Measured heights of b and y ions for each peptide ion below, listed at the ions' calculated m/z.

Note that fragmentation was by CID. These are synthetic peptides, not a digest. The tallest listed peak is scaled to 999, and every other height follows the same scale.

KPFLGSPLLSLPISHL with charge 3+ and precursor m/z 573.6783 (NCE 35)
178.600 1 y(3)++
226.155 2 b(2)+
235.142 1 y(4)++
269.161 7 y(2)+
283.668 106 y(5)++
315.684 1 b(6)++
340.211 21 y(6)++
356.193 16 y(3)+
364.211 5 b(7)++
373.223 7 b(3)+
383.727 14 y(7)++
420.753 16 b(8)++
440.269 39 y(8)++
469.277 19 y(4)+
477.295 80 b(9)++
486.307 26 b(4)+
496.811 1 y(9)++
520.811 60 b(10)++
543.329 26 b(5)+
545.337 15 y(10)++
566.330 999 y(5)+
617.364 3 y(12)++
625.879 12 b(12)++
630.361 23 b(6)+
673.906 2 y(13)++
679.414 41 y(6)+
682.421 11 b(13)++
725.937 17 b(14)++
727.414 1 b(7)+
747.440 3 y(14)++
766.446 94 y(7)+
794.466 43 b(15)++
840.498 38 b(8)+
879.530 18 y(8)+
953.582 23 b(9)+
1040.614 25 b(10)+
1153.698 24 b(11)+
1250.751 1 b(12)+

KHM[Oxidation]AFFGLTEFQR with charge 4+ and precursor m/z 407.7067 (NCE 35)
138.404 3 b(3)+++
152.092 9 y(2)++
162.083 1 b(4)+++
175.119 107 y(1)+
207.102 12 b(3)++
211.106 12 b(5)+++
225.627 319 y(3)++
242.620 26 b(4)++
260.128 10 b(6)+++
266.161 27 b(2)+
279.135 17 b(7)+++
290.148 84 y(4)++
303.178 325 y(2)+
316.155 40 b(5)++
340.672 234 y(5)++
350.513 312 b(9)+++
389.689 229 b(6)++
393.527 563 b(10)+++
397.214 85 y(6)++
413.197 9 b(3)+
418.200 155 b(7)++
425.725 10 y(7)++
450.246 999 y(3)+
474.742 769 b(8)++
484.234 24 b(4)+
499.259 57 y(8)++
500.575 44 y(12)+++
525.266 675 b(9)++
572.793 93 y(9)++
579.289 309 y(4)+
589.787 705 b(10)++
608.311 11 y(10)++
631.302 5 b(5)+
663.321 35 b(11)++
680.336 37 y(5)+
727.350 2 b(12)++
750.359 4 y(12)++
778.370 1 b(6)+
793.420 1 y(6)+
835.392 5 b(7)+
850.442 1 y(7)+
948.476 1 b(8)+

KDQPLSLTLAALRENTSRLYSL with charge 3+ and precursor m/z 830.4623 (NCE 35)
235.124 1 b(4)++
244.129 5 b(2)+
326.195 1 y(5)++
335.182 1 b(6)++
372.188 17 b(3)+
382.197 2 y(3)+
420.235 1 y(7)++
442.248 3 b(8)++
469.241 2 b(4)+
477.256 3 y(8)++
495.281 2 y(4)+
534.308 2 b(10)++
582.325 7 b(5)+
626.369 7 b(12)++
651.382 5 y(5)+
669.357 6 b(6)+
676.370 9 y(11)++
704.420 8 b(13)++
711.889 16 y(12)++
738.414 18 y(6)+
747.407 43 y(13)++
768.941 6 b(14)++
782.441 16 b(7)+
803.949 54 y(14)++
825.962 1 b(15)++
839.462 5 y(7)+
854.473 111 y(15)++
876.486 6 b(16)++
883.488 3 b(8)+
911.015 81 y(16)++
953.505 15 y(8)+
954.531 172 y(17)++
996.572 5 b(9)+
998.053 4 b(18)++
1011.073 89 y(18)++
1054.595 2 b(19)++
1059.599 999 y(19)++
1067.609 12 b(10)+
1082.548 12 y(9)+
1123.629 268 y(20)++
1138.647 3 b(11)+
1179.642 3 b(21)++
1181.142 521 y(21)++
1238.649 1 y(10)+
1251.731 2 b(12)+
1351.733 1 y(11)+
1407.832 1 b(13)+
1422.770 1 y(12)+
1606.891 1 y(14)+
1707.939 1 y(15)+
1751.965 1 b(16)+
1838.997 1 b(17)+
1995.098 1 b(18)+

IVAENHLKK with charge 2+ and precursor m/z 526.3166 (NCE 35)
213.160 164 b(2)+
263.179 22 y(4)++
275.208 107 y(2)+
284.197 29 b(3)+
384.722 58 y(6)++
388.292 112 y(3)+
413.239 98 b(4)+
420.240 650 y(7)++
453.264 92 b(8)++
469.775 323 y(8)++
525.351 4 y(4)+
639.394 163 y(5)+
664.341 172 b(6)+
768.436 88 y(6)+
777.425 263 b(7)+
839.473 999 y(7)+
905.520 350 b(8)+
938.542 60 y(8)+

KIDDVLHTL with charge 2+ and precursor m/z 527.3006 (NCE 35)
233.150 117 y(2)+
236.624 1 b(4)++
242.150 34 y(4)++
242.186 34 b(2)+
286.158 1 b(5)++
291.684 1 y(5)++
349.198 1 y(6)++
357.213 64 b(3)+
370.208 110 y(3)+
411.229 277 b(7)++
461.753 857 b(8)++
463.253 26 y(8)++
472.240 136 b(4)+
483.293 999 y(4)+
571.309 55 b(5)+
582.361 108 y(5)+
684.393 148 b(6)+
697.388 62 y(6)+
812.415 198 y(7)+
821.452 223 b(7)+
922.499 10 b(8)+
925.499 178 y(8)+

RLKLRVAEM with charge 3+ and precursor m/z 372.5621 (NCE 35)
150.058 101 y(1)+
256.189 5 b(4)++
270.192 13 b(2)+
279.101 4 y(2)+
303.157 3 y(5)++
334.240 19 b(5)++
359.699 3 y(6)++
383.774 13 b(6)++
398.287 15 b(3)+
419.293 73 b(7)++
423.747 2 y(7)++
449.206 2 y(4)+
480.289 1 y(8)++
483.814 999 b(8)++
511.371 1 b(4)+
605.308 2 y(5)+
667.473 1 b(5)+
718.392 1 y(6)+
846.487 1 y(7)+

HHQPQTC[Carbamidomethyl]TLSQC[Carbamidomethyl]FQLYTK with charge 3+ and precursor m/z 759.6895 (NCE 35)
248.160 184 y(2)+
250.622 13 b(4)++
275.125 131 b(2)+
314.651 43 b(5)++
365.175 102 b(6)++
400.221 11 y(6)++
403.184 143 b(3)+
411.224 398 y(3)+
445.190 102 b(7)++
480.236 36 y(7)++
495.714 320 b(8)++
500.236 44 b(4)+
524.308 341 y(4)+
544.266 222 y(8)++
552.256 676 b(9)++
587.782 357 y(9)++
595.772 557 b(10)++
628.295 137 b(5)+
644.324 115 y(10)++
652.366 417 y(5)+
659.802 468 b(11)++
694.848 100 y(11)++
729.343 105 b(6)+
739.817 571 b(12)++
774.863 24 y(12)++
799.435 482 y(6)+
813.351 276 b(13)++
825.387 59 y(13)++
877.380 496 b(14)++
889.373 121 b(7)+
889.416 121 y(14)++
933.922 999 b(15)++
937.942 295 y(15)++
959.466 564 y(7)+
990.421 88 b(8)+
1001.972 114 y(16)++
1065.978 384 b(17)++
1070.501 87 y(17)++
1087.524 418 y(8)+
1103.505 258 b(9)+
1174.556 669 y(9)+
1190.537 44 b(10)+
1287.640 69 y(10)+
1318.596 27 b(11)+
1388.688 27 y(11)+
1548.719 5 y(12)+
1649.766 2 y(13)+

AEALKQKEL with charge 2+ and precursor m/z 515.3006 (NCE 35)
201.087 266 b(2)+
257.155 15 b(5)++
259.153 1 y(4)++
261.145 28 y(2)+
272.124 287 b(3)+
321.184 1 b(6)++
323.200 28 y(5)++
379.742 34 y(6)++
385.208 173 b(4)+
385.232 173 b(7)++
389.239 69 y(3)+
415.261 742 y(7)++
449.753 999 b(8)++
479.782 102 y(8)++
513.303 1 b(5)+
517.298 10 y(4)+
641.362 138 b(6)+
645.393 324 y(5)+
758.477 158 y(6)+
769.457 225 b(7)+
829.514 254 y(7)+
898.499 14 b(8)+
958.557 3 y(8)+

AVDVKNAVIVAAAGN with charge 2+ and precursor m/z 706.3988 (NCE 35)
261.119 62 y(3)+
286.140 25 b(3)+
332.156 93 y(4)+
385.208 51 b(4)+
399.229 3 b(8)++
403.194 349 y(5)+
455.771 30 b(9)++
502.262 262 y(6)+
505.306 115 b(10)++
513.303 46 b(5)+
514.298 14 y(11)++
540.824 402 b(11)++
563.833 38 y(12)++
576.343 999 b(12)++
611.861 569 b(13)++
615.346 213 y(7)+
621.346 36 y(13)++
627.346 62 b(6)+
640.372 675 b(14)++
698.383 151 b(7)+
714.414 10 y(8)+
785.452 11 y(9)+
797.452 282 b(8)+
899.495 28 y(10)+
910.536 485 b(9)+
1009.604 881 b(10)+
1027.589 41 y(11)+
1080.641 315 b(11)+
1126.658 19 y(12)+
1151.678 161 b(12)+
1222.715 13 b(13)+
1241.685 3 y(13)+
1279.737 14 b(14)+

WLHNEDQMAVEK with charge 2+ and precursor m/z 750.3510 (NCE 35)
276.155 30 y(2)+
300.171 11 b(2)+
353.184 4 y(6)++
375.224 23 y(3)+
398.175 2 b(6)++
437.230 75 b(3)+
446.261 28 y(4)+
462.204 15 b(7)++
475.218 6 y(8)++
527.724 6 b(8)++
532.240 12 y(9)++
551.273 28 b(4)+
563.243 12 b(9)++
577.301 26 y(5)+
600.769 999 y(10)++
612.777 6 b(10)++
657.311 72 y(11)++
677.298 17 b(11)++
680.315 37 b(5)+
705.360 91 y(6)+
795.342 45 b(6)+
820.387 58 y(7)+
923.401 14 b(7)+
949.430 76 y(8)+
1054.441 39 b(8)+
1063.472 224 y(9)+
1125.478 52 b(9)+
1200.531 87 y(10)+
1224.547 59 b(10)+
1313.615 2 y(11)+
1353.589 32 b(11)+

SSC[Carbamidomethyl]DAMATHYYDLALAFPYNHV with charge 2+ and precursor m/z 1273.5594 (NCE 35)
369.188 27 y(3)+
450.129 9 b(4)+
521.166 16 b(5)+
532.251 37 y(4)+
629.304 999 y(5)+
630.325 459 y(11)++
644.242 5 b(11)++
652.207 17 b(6)+
701.756 4 b(12)++
711.856 1 y(12)++
723.244 24 b(7)+
758.298 68 b(13)++
776.373 617 y(6)+
793.816 12 b(14)++
824.291 32 b(8)+
847.410 335 y(7)+
861.917 15 y(14)++
885.877 6 b(16)++
947.960 15 y(16)++
959.411 10 b(17)++
960.494 305 y(8)+
961.350 393 b(9)+
1007.937 3 b(18)++
1031.531 239 y(9)+
1048.999 26 y(18)++
1089.469 12 b(19)++
1106.512 73 y(19)++
1124.414 273 b(10)+
1144.615 418 y(10)+
1146.490 108 b(20)++
1259.642 98 y(11)+
1287.477 137 b(11)+
1402.504 449 b(12)+
1422.705 221 y(12)+
1515.588 229 b(13)+
1585.769 221 y(13)+
1699.709 387 b(15)+
1722.828 190 y(14)+
1770.746 612 b(16)+
1823.875 125 y(15)+
1894.912 70 y(16)+
1917.815 675 b(17)+

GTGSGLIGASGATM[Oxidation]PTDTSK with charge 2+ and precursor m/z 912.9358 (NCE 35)
303.130 2 b(4)+
335.193 40 y(3)+
360.151 4 b(5)+
450.219 32 y(4)+
473.235 18 b(6)+
551.267 31 y(5)+
556.250 11 y(11)++
586.320 54 b(7)+
620.280 4 y(13)++
643.341 18 b(8)+
648.320 593 y(6)+
676.822 29 y(14)++
714.378 45 b(9)+
733.364 21 y(15)++
761.875 11 y(16)++
795.355 150 y(7)+
801.410 55 b(10)+
805.391 16 y(17)++
833.901 38 y(18)++
858.432 29 b(11)+
884.425 14 y(19)++
896.403 154 y(8)+
929.469 24 b(12)+
967.440 96 y(9)+
1024.462 360 y(10)+
1030.516 39 b(13)+
1111.494 494 y(11)+
1177.552 164 b(14)+
1182.531 178 y(12)+
1239.552 999 y(13)+
1274.604 4 b(15)+
1352.636 249 y(14)+
1375.652 17 b(16)+
1465.720 14 y(15)+
1490.679 46 b(17)+
1522.742 13 y(16)+
1591.727 20 b(18)+
1609.774 1 y(17)+
1666.795 1 y(18)+
1678.759 11 b(19)+